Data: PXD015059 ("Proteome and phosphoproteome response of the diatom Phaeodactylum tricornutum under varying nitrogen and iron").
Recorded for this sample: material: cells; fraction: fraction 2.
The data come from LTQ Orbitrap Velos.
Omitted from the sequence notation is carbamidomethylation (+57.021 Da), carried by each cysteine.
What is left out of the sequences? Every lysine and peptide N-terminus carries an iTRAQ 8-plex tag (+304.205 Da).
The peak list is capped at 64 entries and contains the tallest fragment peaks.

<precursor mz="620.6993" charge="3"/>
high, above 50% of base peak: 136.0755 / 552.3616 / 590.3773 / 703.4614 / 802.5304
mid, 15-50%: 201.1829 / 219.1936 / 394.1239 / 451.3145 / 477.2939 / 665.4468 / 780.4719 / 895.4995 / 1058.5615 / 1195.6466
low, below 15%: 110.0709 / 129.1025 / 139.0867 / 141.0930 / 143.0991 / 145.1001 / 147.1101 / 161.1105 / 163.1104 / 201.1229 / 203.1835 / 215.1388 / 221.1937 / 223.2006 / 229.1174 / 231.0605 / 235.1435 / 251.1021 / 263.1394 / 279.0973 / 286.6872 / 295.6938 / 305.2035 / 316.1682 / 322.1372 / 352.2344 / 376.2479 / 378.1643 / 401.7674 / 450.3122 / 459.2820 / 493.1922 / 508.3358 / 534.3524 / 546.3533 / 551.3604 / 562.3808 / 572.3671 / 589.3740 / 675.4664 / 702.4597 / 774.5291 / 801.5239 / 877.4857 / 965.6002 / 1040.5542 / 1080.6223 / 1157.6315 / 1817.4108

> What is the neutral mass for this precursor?
It comes to 1859.076 Da, via (m/z − 1.00728) × 3.

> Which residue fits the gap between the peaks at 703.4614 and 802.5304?
The spacing of 99.0690 matches valine (V), whose residue mass is 99.0684.

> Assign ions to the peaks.
| m/z | ion |
|---|---|
| 451.3145 | y1 |
| 552.3616 | y2 |
| 665.4468 | y3 |
| 780.4719 | y4 |
| 895.4995 | y5 |
| 1058.5615 | y6 |
| 1157.6315 | y7 |
| 376.2479 | b1 |
| 477.2939 | b2 |
| 590.3773 | b3 |
| 703.4614 | b4 |
| 802.5304 | b5 |
| 965.6002 | b6 |
| 1080.6223 | b7 |
| 1195.6466 | b8 |
| 534.3524 | y2-H2O |
| 877.4857 | y5-H2O |
| 1040.5542 | y6-H2O |
| 459.2820 | b2-H2O |
| 572.3671 | b3-H2O |
| 562.3808 | a3 |
| 675.4664 | a4 |
| 774.5291 | a5 |
| 201.1229 | internal DL-CO |
| 215.1388 | internal TL |
| 229.1174 | internal DL |
| 231.0605 | internal DD |
| 235.1435 | internal VY-CO |
| 251.1021 | internal YD-CO |
| 263.1394 | internal VY |
| 279.0973 | internal YD |
| 378.1643 | internal VYD |
| 394.1239 | internal YDD |
| 493.1922 | internal VYDD |
| 136.0755 | Imm-Y |

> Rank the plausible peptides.
ATLIVYDDLTK [confident]